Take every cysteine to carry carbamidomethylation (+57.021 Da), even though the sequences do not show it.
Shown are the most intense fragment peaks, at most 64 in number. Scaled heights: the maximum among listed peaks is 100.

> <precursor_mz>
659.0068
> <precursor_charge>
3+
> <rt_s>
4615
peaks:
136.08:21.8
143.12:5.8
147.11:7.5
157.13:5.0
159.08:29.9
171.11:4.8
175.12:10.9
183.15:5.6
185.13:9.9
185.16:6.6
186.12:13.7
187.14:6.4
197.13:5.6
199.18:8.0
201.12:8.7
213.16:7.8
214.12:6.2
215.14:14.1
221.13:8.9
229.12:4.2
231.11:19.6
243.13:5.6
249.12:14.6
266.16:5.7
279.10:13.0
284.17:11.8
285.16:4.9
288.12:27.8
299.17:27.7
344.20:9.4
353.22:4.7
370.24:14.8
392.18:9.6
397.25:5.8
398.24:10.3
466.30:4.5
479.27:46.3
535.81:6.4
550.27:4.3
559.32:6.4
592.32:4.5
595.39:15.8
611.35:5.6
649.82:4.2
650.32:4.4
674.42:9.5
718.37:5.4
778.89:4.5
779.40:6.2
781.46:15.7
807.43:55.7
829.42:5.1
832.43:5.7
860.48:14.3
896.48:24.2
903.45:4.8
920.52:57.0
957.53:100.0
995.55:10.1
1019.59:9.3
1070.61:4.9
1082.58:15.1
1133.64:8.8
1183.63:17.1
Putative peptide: SAEIYDITSVDGLDVIHK
Est. probability: 99%
Theoretical neutral mass: 1973.9946 Da
Intensity explained: 26%
Observed mass: 1973.999 Da
Order not fixed by the main ion series: S1-A2, I4-I7, G12-L13, D14-V15
Ions assigned:
159.08	b2
288.12	b3
896.48	y8
136.08	immonium Y
1183.63	y11
781.46	y7
1082.58	y10
284.17	y2
995.55	y9
392.18	int. IYD
147.11	y1
779.40	y14-NH3^2
397.25	y3
266.16	y2-H2O
611.35	y5
592.32	y11^2
778.89	y14-H2O^2

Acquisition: Material from Nasonia vitripennis was analysed. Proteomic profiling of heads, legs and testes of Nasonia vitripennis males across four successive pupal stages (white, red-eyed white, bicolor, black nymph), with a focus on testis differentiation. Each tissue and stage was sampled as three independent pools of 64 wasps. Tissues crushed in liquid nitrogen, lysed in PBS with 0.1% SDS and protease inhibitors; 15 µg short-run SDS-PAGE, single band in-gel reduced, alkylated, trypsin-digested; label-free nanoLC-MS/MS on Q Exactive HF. Cleavage enzyme: trypsin. Acquisition was done on Q Exactive HF.